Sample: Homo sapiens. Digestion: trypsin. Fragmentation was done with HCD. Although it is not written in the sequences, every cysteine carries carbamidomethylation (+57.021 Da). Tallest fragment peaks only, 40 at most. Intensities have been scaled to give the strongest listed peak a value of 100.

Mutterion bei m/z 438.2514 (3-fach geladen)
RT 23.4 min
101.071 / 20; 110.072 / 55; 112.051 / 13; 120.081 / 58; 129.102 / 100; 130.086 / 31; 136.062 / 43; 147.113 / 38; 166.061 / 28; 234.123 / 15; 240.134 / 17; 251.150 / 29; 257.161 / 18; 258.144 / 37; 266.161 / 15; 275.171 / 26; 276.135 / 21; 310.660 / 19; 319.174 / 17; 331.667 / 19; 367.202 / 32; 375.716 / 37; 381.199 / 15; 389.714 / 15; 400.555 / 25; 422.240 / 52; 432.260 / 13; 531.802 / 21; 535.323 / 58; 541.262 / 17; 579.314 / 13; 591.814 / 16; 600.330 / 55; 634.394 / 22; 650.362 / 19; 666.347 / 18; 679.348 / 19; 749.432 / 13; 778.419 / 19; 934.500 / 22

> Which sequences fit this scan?
1. IHKDGQVLFQK - very high, 99%

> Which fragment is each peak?
101.071 imm Q | 110.072 imm H | 120.081 imm F | 129.102 y1-18 | 130.086 y1-17 | 147.113 y1 | 251.150 b2 | 257.161 y2-18 | 258.144 y2-17 | 266.161 internal HK | 275.171 y2 | 276.135 internal FQ | 331.667 b6-17(2+) | 381.199 b7-17(2+) | 389.714 b7(2+) | 400.555 y10(3+) | 422.240 y3 | 531.802 y9(2+) | 535.323 y4 | 591.814 y10-17(2+) | 600.330 y10(2+) | 634.394 y5 | 679.348 b6 | 778.419 b7 | 934.500 y8